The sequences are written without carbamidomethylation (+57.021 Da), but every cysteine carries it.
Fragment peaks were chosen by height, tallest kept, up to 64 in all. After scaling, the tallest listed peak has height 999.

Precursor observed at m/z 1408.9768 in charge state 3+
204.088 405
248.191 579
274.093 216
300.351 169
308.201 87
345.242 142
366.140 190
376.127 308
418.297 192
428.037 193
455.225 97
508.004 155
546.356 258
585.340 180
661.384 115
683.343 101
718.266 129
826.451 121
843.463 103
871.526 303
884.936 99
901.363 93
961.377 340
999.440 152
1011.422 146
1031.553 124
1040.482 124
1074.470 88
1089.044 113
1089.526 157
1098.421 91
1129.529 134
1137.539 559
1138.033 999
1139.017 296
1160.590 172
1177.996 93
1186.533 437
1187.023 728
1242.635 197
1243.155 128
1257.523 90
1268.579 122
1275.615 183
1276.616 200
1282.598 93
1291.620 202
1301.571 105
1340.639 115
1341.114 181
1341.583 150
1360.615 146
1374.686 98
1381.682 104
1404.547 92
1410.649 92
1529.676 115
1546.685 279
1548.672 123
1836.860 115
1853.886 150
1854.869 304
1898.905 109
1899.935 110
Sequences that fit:
1) ASNSLISGLSQDEEDPPLPPT(ph)PMNS(ph)LVDECPLDQGLPK(+4) 90%
Modifications: phosphorylation on T21, phosphorylation on S25 and a SILAC label on K38
Error: +5.1 ppm
Share of listed intensity explained: 47%
Cleavages seen: 12 of 37
Source protein: Exopolyphosphatase PRUNE1 (PRUNE1, Q86TP1)
Protein positions: 390-427
Labelled peaks: 248.191 y2, 418.297 y4, 546.356 y5, 661.384 y6, 871.526 y8, 1031.553 y9, 1160.590 y10, 1275.615 y11, 1374.686 y12, 1186.533 y20^2+, 843.463 b9, 1546.685 b15, 1853.886 b18, 1898.905 y17-H3PO4, 1040.482 y18-H3PO4^2+, 1137.539 y20-H3PO4^2+, 1177.996 y20-NH3^2+, 1282.598 y22-H2O^2+, 455.225 b5-H2O, 1529.676 b15-NH3, 1836.860 b18-NH3, 376.127 internal PPT(ph), 718.266 internal PPT(ph)PMN, 1138.033 y20-H3PO4^2+ M+1, 1276.616 y11 M+1

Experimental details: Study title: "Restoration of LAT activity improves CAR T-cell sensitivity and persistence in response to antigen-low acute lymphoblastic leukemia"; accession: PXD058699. Biological source: Homo sapiens. Recorded for this sample: strain: Jurkat (CD22BBz CAR clone) co-incubated with NALM6; material: cells; time: 15 min co-incubation; extract: phosphopeptides (TiO2 and Fe-NTA enrichment); fraction: high pH fraction 11. Peptides were generated by digestion with trypsin. Precursors were fragmented using HCD; instrument: Q Exactive HF-X.